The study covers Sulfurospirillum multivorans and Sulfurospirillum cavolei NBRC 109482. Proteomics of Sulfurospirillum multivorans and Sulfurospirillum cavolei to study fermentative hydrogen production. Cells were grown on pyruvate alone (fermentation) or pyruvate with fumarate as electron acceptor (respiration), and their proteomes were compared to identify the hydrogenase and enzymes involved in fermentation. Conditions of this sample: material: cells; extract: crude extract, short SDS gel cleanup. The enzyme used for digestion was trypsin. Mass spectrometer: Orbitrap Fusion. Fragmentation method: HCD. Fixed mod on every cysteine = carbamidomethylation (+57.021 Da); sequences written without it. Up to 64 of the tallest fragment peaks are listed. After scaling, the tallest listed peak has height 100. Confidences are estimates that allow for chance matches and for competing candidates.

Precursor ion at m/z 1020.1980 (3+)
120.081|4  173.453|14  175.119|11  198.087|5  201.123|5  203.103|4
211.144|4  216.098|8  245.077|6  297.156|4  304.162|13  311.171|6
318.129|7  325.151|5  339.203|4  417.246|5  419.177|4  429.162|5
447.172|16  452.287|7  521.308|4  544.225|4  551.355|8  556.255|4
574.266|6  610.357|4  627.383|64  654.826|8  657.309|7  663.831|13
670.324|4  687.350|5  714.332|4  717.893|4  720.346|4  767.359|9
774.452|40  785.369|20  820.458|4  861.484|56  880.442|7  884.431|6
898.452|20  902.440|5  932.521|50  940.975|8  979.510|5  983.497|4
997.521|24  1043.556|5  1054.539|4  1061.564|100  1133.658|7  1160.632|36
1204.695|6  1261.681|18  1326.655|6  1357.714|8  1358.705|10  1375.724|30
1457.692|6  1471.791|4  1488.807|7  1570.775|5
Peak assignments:
y1: 175.12
y2: 304.16
y3: 417.25
y5: 627.38
y6: 774.45
y7: 861.48
y8: 932.52
y9: 1061.56
y10: 1160.63
y11: 1261.68
y12: 1375.72
y13: 1488.81
b2: 203.10
b3: 318.13
b4: 447.17
b5: 544.23
b6: 657.31
b7: 714.33
b8: 785.37
b9: 898.45
b10: 997.52
b11: 1054.54
b14: 1326.66
b15: 1457.69
b16: 1570.78
y5-NH3: 610.36
y9-H2O: 1043.56
y12-H2O: 1357.71
y12-NH3: 1358.71
y13-NH3: 1471.79
b4-H2O: 429.16
b8-H2O: 767.36
b9-H2O: 880.44
b10-H2O: 979.51
a4: 419.18
int. NT-H2O: 198.09
int. TV: 201.12
int. PL: 211.14
int. NT: 216.10
int. DE: 245.08
int. PLGA: 339.20
int. PLGAL: 452.29
int. PLGALV: 551.36
immonium F: 120.08
Rank 1: TTDEPLGALVGGNTMLINTVEASFPLIER (confidence 0.99)
Modified residues: none
Precursor error: +1.0 ppm
Matched intensity: 85%
Bond coverage: 24 of 28
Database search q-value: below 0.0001
Protein: Outer membrane protein assembly factor BamA (SMUL_0310, A0AA86E1C2)
Residues: 654-682